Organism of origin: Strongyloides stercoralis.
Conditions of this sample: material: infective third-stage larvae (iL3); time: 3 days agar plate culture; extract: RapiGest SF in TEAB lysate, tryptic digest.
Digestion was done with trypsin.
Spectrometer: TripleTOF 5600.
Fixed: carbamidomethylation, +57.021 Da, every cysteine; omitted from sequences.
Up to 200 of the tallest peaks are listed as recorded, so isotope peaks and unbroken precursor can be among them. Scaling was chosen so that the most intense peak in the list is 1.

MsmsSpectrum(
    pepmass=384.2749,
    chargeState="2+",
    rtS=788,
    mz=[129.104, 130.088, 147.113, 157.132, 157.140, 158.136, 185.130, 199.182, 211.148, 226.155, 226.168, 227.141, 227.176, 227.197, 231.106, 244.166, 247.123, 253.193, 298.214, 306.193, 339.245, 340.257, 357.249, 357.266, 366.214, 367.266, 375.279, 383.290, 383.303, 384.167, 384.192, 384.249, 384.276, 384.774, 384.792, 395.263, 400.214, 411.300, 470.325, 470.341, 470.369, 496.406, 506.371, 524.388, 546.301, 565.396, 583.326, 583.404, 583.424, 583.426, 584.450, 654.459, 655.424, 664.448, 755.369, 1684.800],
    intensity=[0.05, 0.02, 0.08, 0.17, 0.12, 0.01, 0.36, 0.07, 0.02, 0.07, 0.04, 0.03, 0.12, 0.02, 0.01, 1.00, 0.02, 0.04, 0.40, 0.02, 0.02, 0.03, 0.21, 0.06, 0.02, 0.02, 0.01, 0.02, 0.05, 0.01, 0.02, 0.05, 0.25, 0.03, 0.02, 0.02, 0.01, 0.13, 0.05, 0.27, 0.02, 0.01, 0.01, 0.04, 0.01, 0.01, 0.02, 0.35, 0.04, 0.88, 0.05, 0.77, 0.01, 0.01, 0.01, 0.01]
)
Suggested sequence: LALLIPK
Est. probability: 99%
Formula: C38H70N8O8
Intensity explained: 67%
Protein: Reticulocalbin-3 (A0A0K0DTP3)
Protein positions: 66-72
Residues the ladder does not order: none
Peak assignments: 129.104 -> y1-H2O, 130.088 -> y1-NH3, 147.113 -> y1, 157.132 -> a2, 158.136 -> a2 isotope, 185.130 -> b2, 199.182 -> int LL-CO, 226.155 -> y2-H2O, 227.141 -> y2-NH3, 227.176 -> int LL, 244.166 -> y2, 298.214 -> b3, 357.249 -> y3, 383.303 -> a4, 384.276 -> precursor++, 384.774 -> precursor++ isotope, 411.300 -> b4, 470.341 -> y4, 506.371 -> b5-H2O, 524.388 -> b5, 583.424 -> y5, 654.459 -> y6